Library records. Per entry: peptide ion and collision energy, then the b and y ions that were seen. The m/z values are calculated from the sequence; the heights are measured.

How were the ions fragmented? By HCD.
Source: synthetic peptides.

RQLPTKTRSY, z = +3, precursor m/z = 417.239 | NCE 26
> 248.156[5] b4++
> 269.113[2] y2
> 285.167[26] b2
> 298.679[5] b5++
> 327.682[12] y5++
> 398.251[100] b3
> 425.214[5] y3
> 426.732[28] y7++
> 483.274[2] y8++
> 491.301[5] b8++
> 526.262[86] y4
> 534.817[2] b9++
> 596.352[44] b5
> 654.357[49] y5
> 755.405[30] y6
> 852.457[16] y7

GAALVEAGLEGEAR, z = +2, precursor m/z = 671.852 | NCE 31
> 129.066[9] b2
> 175.119[9] y1
> 200.103[77] b3
> 246.156[17] y2
> 313.187[50] b4
> 375.199[2] y3
> 412.255[13] b5
> 432.220[26] y4
> 541.298[5] b6
> 561.263[17] y5
> 612.335[3] b7
> 669.357[2] b8
> 674.347[11] y6
> 731.368[64] y7
> 802.405[60] y8
> 931.448[100] y9
> 1030.516[61] y10
> 1143.600[6] y11
> 1214.638[1] y12

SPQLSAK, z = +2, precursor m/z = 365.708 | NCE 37
> 147.113[100] y1
> 185.092[17] b2
> 218.150[40] y2
> 305.182[61] y3
> 313.151[7] b3
> 322.192[21] y6++
> 418.266[36] y4
> 426.235[7] b4
> 546.325[22] y5
> 643.377[2] y6

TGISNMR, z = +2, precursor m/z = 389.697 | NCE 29
> 159.076[16] b2
> 175.119[12] y1
> 306.159[3] y2
> 420.202[11] y3
> 507.234[100] y4
> 620.318[31] y5
> 677.340[49] y6

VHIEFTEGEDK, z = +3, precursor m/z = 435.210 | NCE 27
> 147.113[18] y1
> 224.606[2] y4++
> 237.135[42] b2
> 240.134[2] b4++
> 262.140[46] y2
> 339.651[5] y6++
> 350.219[21] b3
> 364.192[6] b6++
> 391.182[6] y3
> 448.204[100] y4
> 479.261[59] b4
> 577.246[71] y5
> 579.259[3] b10++
> 626.330[43] b5
> 678.294[20] y6
> 727.377[9] b6
> 825.362[1] y7